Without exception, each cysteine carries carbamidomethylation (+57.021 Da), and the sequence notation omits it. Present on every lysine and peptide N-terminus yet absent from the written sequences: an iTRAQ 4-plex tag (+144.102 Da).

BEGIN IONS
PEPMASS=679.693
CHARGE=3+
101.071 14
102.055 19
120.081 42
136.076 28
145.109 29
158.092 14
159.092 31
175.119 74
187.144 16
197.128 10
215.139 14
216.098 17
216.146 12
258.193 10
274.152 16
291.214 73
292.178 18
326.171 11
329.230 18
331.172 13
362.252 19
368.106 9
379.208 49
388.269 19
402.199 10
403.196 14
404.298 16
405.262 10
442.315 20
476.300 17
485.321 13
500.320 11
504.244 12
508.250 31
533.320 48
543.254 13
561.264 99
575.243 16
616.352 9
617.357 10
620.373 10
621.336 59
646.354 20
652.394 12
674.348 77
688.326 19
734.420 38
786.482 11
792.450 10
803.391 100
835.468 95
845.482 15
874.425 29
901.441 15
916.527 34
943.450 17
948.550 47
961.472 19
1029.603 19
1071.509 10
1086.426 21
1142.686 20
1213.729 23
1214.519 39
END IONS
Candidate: EETGIEASQLTIIEGFR [very strong, 99%]
Modifications: only the fixed ones
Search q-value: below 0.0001
Protein match: Bis(5'-nucleosyl)-tetraphosphatase [asymmetrical] (Nudt2, P56380)
Location: 61-77
Precursor neutral mass: 2036.057 Da
Order taken from the database: S8-Q9, G15-F16
Peak annotations: 101.071 = immonium Q | 102.055 = immonium E | 120.081 = immonium F | 145.109 = intact tag | 158.092 = y1-NH3 | 175.119 = y1 | 187.144 = int LT-CO | 197.128 = int LT-H2O | 215.139 = int LT | 216.098 = int SQ | 274.152 = b1 | 379.208 = y3 | 403.196 = b2 | 504.244 = b3 | 508.250 = y4 | 543.254 = b4-H2O | 561.264 = b4 | 621.336 = y5 | 646.354 = a5 | 674.348 = b5 | 734.420 = y6 | 803.391 = b6 | 835.468 = y7 | 874.425 = b7 | 943.450 = b8-H2O | 948.550 = y8 | 1071.509 = b9-H2O

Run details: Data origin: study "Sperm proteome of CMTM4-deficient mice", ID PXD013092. Taxon: Mus musculus. Cmtm4 knockout mice made by CRISPR-Cas9 show male infertility. Sperm proteins from pooled knockout and wild-type mice were compared by iTRAQ-labelled quantitative proteomics. The sample: material: sperm; itraq mix: Cmtm4 knockout and wild type. Enzyme: trypsin. Which instrument? Q Exactive.